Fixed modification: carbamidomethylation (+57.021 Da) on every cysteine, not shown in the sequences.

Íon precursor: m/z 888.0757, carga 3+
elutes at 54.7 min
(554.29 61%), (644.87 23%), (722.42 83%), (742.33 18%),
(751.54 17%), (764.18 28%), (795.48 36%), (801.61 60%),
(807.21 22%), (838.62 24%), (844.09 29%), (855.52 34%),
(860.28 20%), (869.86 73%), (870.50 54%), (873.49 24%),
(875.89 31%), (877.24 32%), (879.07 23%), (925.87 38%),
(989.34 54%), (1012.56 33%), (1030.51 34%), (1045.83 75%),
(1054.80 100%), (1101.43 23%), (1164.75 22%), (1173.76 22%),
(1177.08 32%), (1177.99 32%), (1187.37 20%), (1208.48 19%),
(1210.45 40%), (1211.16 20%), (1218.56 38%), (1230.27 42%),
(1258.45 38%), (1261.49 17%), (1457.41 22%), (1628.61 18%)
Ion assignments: 554.29 -> y(4), 855.52 -> y(7) +STL, 1218.56 -> y(10) +SEF, 925.87 -> y(16)^2, 1210.45 -> y(21)^2, 1030.51 -> b(9), 1101.43 -> b(10) +A, 1054.80 -> b(19)^2, 1177.08 -> b(21)^2 +DE, 1258.45 -> b(22)^2 +Y
Possible sequences:
1. ELPELDDAFAEDVSEFSTLDEYK, probability 0.90
Elemental formula: C118H172N24O46
Calculated mass: 2661.1858 Da
Intensity explained: 31%
Bonds covered: 9 of 22
Source protein: Trigger factor (tig, A0A136WDY1)
Location: 246-268
Species: Anaerotignum neopropionicum

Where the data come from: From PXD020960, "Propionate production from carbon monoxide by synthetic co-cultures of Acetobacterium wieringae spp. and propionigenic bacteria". The study's record names Acetobacterium wieringae and Anaerotignum neopropionicum DSM 3847. Recorded for this sample: strain: Acetobacterium wieringae strain JM + Anaerotignum neopropionicum DSM 3847; material: cell pellet; treatment: carbon monoxide with 20 mM acetate; medium: basal medium with 1 mM formate, 0.1 g/L yeast extract, 20 mM acetate, CO/N2/CO2 (50:30:20) headspace; time: day 15; extract: SDS lysate, in-gel trypsin digest; fraction: gel slice 2. Cleavage enzyme: trypsin. The mass spectrometer used was LTQ Orbitrap, with CID as the fragmentation method. Fragment tolerance: 0.5 m/z.